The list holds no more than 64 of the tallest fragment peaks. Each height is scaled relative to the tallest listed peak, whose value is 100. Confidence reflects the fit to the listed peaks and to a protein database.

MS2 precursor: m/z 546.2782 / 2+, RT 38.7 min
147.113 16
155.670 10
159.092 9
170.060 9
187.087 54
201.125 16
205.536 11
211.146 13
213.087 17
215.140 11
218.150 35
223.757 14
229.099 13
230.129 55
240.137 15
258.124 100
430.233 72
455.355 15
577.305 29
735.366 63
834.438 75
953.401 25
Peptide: AWVSAFPDAK
Estimated confidence: high
Monoisotopic mass: 1090.5447 Da
Precursor mass error: -2.7 ppm
Explained intensity: 72%
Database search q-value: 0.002
Measured neutral mass: 1090.542 Da
Order not fixed by the main ion series: A1-W2, S4-A5, P7-D8
Matched peaks: 147.113 -> y1+ +K; 218.150 -> y2+ +A; 430.233 -> y4+ +PD; 577.305 -> y5+ +F; 735.366 -> y7+ +SA; 834.438 -> y8+ +V; 258.124 -> b2+ +AW; 201.125 -> y2-NH3+; 230.129 -> a2+; 213.087 -> int(PD); 159.092 -> immonium W

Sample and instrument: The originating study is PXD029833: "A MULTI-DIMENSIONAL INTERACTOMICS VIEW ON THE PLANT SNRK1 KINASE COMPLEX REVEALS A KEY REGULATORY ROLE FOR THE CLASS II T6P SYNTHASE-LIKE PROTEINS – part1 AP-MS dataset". The analysed material came from Arabidopsis thaliana. Protease: trypsin.